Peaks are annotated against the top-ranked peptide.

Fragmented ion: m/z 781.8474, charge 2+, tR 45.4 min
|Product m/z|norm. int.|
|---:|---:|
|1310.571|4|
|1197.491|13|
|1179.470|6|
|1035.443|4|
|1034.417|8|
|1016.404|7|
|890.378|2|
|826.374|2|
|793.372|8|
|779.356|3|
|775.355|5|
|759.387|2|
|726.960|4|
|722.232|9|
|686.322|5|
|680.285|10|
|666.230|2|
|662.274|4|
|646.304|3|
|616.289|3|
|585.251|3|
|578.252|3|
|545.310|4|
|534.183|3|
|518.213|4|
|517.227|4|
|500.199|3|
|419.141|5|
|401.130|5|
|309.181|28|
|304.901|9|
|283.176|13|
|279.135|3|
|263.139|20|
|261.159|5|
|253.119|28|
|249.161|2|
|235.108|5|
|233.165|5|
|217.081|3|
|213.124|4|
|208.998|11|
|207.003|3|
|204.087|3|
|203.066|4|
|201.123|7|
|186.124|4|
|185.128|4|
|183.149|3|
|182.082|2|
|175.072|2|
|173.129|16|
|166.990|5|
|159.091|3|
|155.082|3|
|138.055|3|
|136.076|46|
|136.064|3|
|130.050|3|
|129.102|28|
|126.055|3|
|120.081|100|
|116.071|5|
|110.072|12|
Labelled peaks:
y2 +FS: 253.119
y5 +SYL: 616.289
b2 +SD: 203.066
b4 +SE: 419.141
b5 +V: 518.213
b6 +K: 646.304
b7 +E: 775.355
b8 +D: 890.378
b10 +GS: 1034.417
b11 +Y: 1197.491
b12 +L: 1310.571
y2-H2O: 235.108
b4-H2O: 401.130
b5-H2O: 500.199
b10-H2O: 1016.404
b11-H2O: 1179.470
a2: 175.072
SE internal: 217.081
LF-CO internal: 233.165
LF internal: 261.159
imm(F): 120.081
imm(Y): 136.076
Rank 1: SDSEVKEDGSYLFS
How sure: confident, 99%
Close rivals: n/a
PTMs: none; Formula: C67H99N15O28; Theoretical neutral mass: 1561.6784 Da; Precursor mass error: +1.2 ppm; Bond coverage: 10 of 13; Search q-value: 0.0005; Protein: Uncharacterized protein (HERILL_LOCUS137, A0A7R8YL45); Protein's organism: Hermetia illucens; Order not fixed by the main ion series: S1-D2, S3-E4, F13-S14

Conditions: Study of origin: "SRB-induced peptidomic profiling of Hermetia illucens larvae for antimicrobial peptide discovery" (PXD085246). This sample is of Hermetia illucens origin. Whole larvae collected 24 h after injection were ground in liquid nitrogen and lysed in 8 M urea with protease inhibitor, sonicated and centrifuged; peptides were collected by ultrafiltration and analysed by EASY-nLC 1200 nanoLC-MS/MS on a Q Exactive HF-X. Sample details: material: whole larvae; time: fifth-instar larvae, 24 h after challenge; treatment: untreated control; extract: 8 M urea lysate, ultrafiltration filtrate (peptides). The peptides under study were measured in the absence of a protease digestion step. The mass spectrometer used was Q Exactive HF-X, with HCD as the fragmentation method.